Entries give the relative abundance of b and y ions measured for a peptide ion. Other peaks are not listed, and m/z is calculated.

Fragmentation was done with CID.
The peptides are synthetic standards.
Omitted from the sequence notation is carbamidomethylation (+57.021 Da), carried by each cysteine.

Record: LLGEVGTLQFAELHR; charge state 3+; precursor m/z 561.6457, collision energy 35
m/z 227.18, height 30, ann b2
m/z 284.20, height 2, ann b3
m/z 413.24, height 7, ann b4
m/z 512.31, height 7, ann b5
m/z 586.31, height 13, ann y10^2
m/z 700.37, height 11, ann y12^2
m/z 728.88, height 100, ann y13^2
m/z 772.41, height 2, ann y6
m/z 785.42, height 20, ann y14^2

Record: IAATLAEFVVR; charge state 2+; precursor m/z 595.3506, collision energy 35
m/z 175.12, height 3, ann y1
m/z 185.13, height 6, ann b2
m/z 256.17, height 6, ann b3
m/z 274.19, height 16, ann y2
m/z 357.21, height 18, ann b4
m/z 373.26, height 11, ann y3
m/z 417.25, height 2, ann y7^2
m/z 467.77, height 2, ann y8^2
m/z 470.30, height 32, ann b5
m/z 503.29, height 9, ann y9^2
m/z 520.32, height 33, ann y4
m/z 538.81, height 7, ann y10^2
m/z 541.33, height 16, ann b6
m/z 649.37, height 41, ann y5
m/z 670.38, height 9, ann b7
m/z 720.40, height 100, ann y6
m/z 817.45, height 13, ann b8
m/z 833.49, height 34, ann y7
m/z 916.51, height 13, ann b9
m/z 934.54, height 21, ann y8
m/z 1005.57, height 36, ann y9
m/z 1015.58, height 10, ann b10
m/z 1076.61, height 5, ann y10

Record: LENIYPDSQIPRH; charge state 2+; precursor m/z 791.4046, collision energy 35
m/z 357.18, height 2, ann b3
m/z 409.23, height 19, ann y3
m/z 470.26, height 1, ann b4
m/z 475.25, height 6, ann y8^2
m/z 522.31, height 4, ann y4
m/z 633.32, height 24, ann b5
m/z 650.37, height 2, ann y5
m/z 737.41, height 10, ann y6
m/z 845.40, height 2, ann b7
m/z 852.43, height 2, ann y7
m/z 932.44, height 3, ann b8
m/z 949.48, height 100, ann y8
m/z 1060.49, height 3, ann b9
m/z 1173.58, height 12, ann b10
m/z 1426.73, height 3, ann b12

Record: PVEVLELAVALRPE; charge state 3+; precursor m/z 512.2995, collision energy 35
m/z 148.06, height 2, ann y1
m/z 245.11, height 22, ann y2
m/z 293.17, height 1, ann y5^2
m/z 342.71, height 8, ann y6^2
m/z 378.22, height 2, ann y7^2
m/z 401.21, height 17, ann y3
m/z 425.24, height 51, ann b4
m/z 434.77, height 4, ann y8^2
m/z 499.29, height 3, ann y9^2
m/z 585.34, height 25, ann y5
m/z 645.89, height 100, ann b12^2
m/z 667.37, height 4, ann b6
m/z 684.40, height 11, ann y6
m/z 694.42, height 6, ann b13^2
m/z 755.44, height 2, ann y7
m/z 780.45, height 5, ann b7
m/z 851.49, height 16, ann b8
m/z 950.56, height 4, ann b9
m/z 1021.59, height 3, ann b10

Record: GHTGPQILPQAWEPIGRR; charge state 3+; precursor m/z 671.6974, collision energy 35
m/z 195.09, height 2, ann b2
m/z 296.14, height 2, ann b3
m/z 299.69, height 1, ann y5^2
m/z 598.38, height 2, ann y5
m/z 605.33, height 3, ann y10^2
m/z 643.84, height 2, ann b12^2
m/z 661.87, height 6, ann y11^2
m/z 718.41, height 2, ann y12^2
m/z 804.44, height 1, ann b8
m/z 830.97, height 16, ann y14^2
m/z 859.48, height 100, ann y15^2
m/z 901.49, height 19, ann b9
m/z 910.00, height 52, ann y16^2

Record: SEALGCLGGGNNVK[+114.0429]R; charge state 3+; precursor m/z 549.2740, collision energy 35
m/z 217.08, height 23, ann b2
m/z 288.12, height 22, ann b3
m/z 372.71, height 5, ann y5^2
m/z 401.20, height 11, ann b4
m/z 417.26, height 4, ann y2
m/z 429.73, height 3, ann y7^2
m/z 458.22, height 8, ann b5
m/z 514.78, height 8, ann y9^2
m/z 516.33, height 3, ann y3
m/z 594.80, height 6, ann y10^2
m/z 618.26, height 1, ann b6
m/z 623.31, height 68, ann y11^2
m/z 630.37, height 3, ann y4
m/z 679.85, height 31, ann y12^2
m/z 715.37, height 100, ann y13^2
m/z 731.34, height 2, ann b7
m/z 779.89, height 1, ann y14^2
m/z 915.48, height 2, ann y8

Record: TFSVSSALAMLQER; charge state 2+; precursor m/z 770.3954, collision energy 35
m/z 249.12, height 3, ann b2
m/z 304.16, height 13, ann y2
m/z 336.16, height 4, ann b3
m/z 430.74, height 2, ann y7^2
m/z 432.22, height 57, ann y3
m/z 435.22, height 4, ann b4
m/z 509.77, height 4, ann y9^2
m/z 522.26, height 5, ann b5
m/z 545.30, height 67, ann y4
m/z 553.29, height 2, ann y10^2
m/z 602.82, height 2, ann y11^2
m/z 609.29, height 6, ann b6
m/z 646.34, height 6, ann y12^2
m/z 676.34, height 97, ann y5
m/z 680.33, height 12, ann b7
m/z 719.87, height 4, ann y13^2
m/z 747.38, height 100, ann y6
m/z 793.41, height 10, ann b8
m/z 860.47, height 65, ann y7
m/z 864.45, height 18, ann b9
m/z 931.50, height 25, ann y8
m/z 995.49, height 21, ann b10
m/z 1018.53, height 26, ann y9
m/z 1105.57, height 41, ann y10
m/z 1108.57, height 25, ann b11
m/z 1204.64, height 6, ann y11
m/z 1236.63, height 14, ann b12
m/z 1291.67, height 17, ann y12
m/z 1365.67, height 9, ann b13

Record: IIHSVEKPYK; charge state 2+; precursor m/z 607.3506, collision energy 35
m/z 227.18, height 1, ann b2
m/z 310.18, height 1, ann y2
m/z 364.23, height 16, ann b3
m/z 407.23, height 9, ann y3
m/z 451.27, height 4, ann b4
m/z 494.27, height 100, ann y8^2
m/z 534.30, height 3, ann b9^2
m/z 535.32, height 14, ann y4
m/z 550.33, height 9, ann b5
m/z 664.37, height 8, ann y5
m/z 679.38, height 12, ann b6
m/z 763.43, height 9, ann y6
m/z 807.47, height 5, ann b7
m/z 850.47, height 31, ann y7
m/z 987.53, height 12, ann y8
m/z 1067.59, height 4, ann b9

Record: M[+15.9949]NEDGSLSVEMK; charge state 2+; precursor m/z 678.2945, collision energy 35
m/z 262.09, height 28, ann b2
m/z 278.15, height 23, ann y2
m/z 391.13, height 37, ann b3
m/z 397.21, height 1, ann y7^2
m/z 407.20, height 39, ann y3
m/z 425.72, height 1, ann y8^2
m/z 506.16, height 55, ann b4
m/z 563.18, height 7, ann b5
m/z 593.30, height 72, ann y5
m/z 604.78, height 3, ann y11^2
m/z 650.21, height 34, ann b6
m/z 706.38, height 35, ann y6
m/z 763.29, height 13, ann b7
m/z 793.41, height 21, ann y7
m/z 850.32, height 65, ann b8
m/z 949.39, height 15, ann b9
m/z 965.46, height 100, ann y9
m/z 1078.44, height 14, ann b10
m/z 1094.50, height 46, ann y10
m/z 1208.55, height 8, ann y11
m/z 1209.48, height 11, ann b11

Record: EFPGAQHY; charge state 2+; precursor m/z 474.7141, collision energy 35
m/z 182.08, height 2, ann y1
m/z 277.12, height 6, ann b2
m/z 336.66, height 100, ann y6^2
m/z 384.18, height 1, ann b7^2
m/z 447.20, height 5, ann y3
m/z 575.26, height 4, ann y5
m/z 672.31, height 22, ann y6
m/z 767.35, height 1, ann b7

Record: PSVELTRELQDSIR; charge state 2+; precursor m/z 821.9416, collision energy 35
m/z 288.20, height 2, ann y2
m/z 375.24, height 56, ann y3
m/z 413.20, height 3, ann b4
m/z 456.74, height 1, ann b8^2
m/z 490.26, height 5, ann y4
m/z 508.78, height 1, ann y8^2
m/z 526.29, height 2, ann b5
m/z 559.30, height 2, ann y9^2
m/z 577.31, height 2, ann b10^2
m/z 615.84, height 21, ann y10^2
m/z 618.32, height 5, ann y5
m/z 627.33, height 1, ann b6
m/z 634.83, height 2, ann b11^2
m/z 678.34, height 3, ann b12^2
m/z 680.36, height 1, ann y11^2
m/z 729.90, height 2, ann y12^2
m/z 731.40, height 14, ann y6
m/z 773.42, height 5, ann y13^2
m/z 783.44, height 9, ann b7
m/z 860.45, height 11, ann y7
m/z 912.48, height 8, ann b8
m/z 1025.56, height 5, ann b9
m/z 1153.62, height 7, ann b10
m/z 1268.65, height 100, ann b11
m/z 1355.68, height 5, ann b12
m/z 1468.76, height 10, ann b13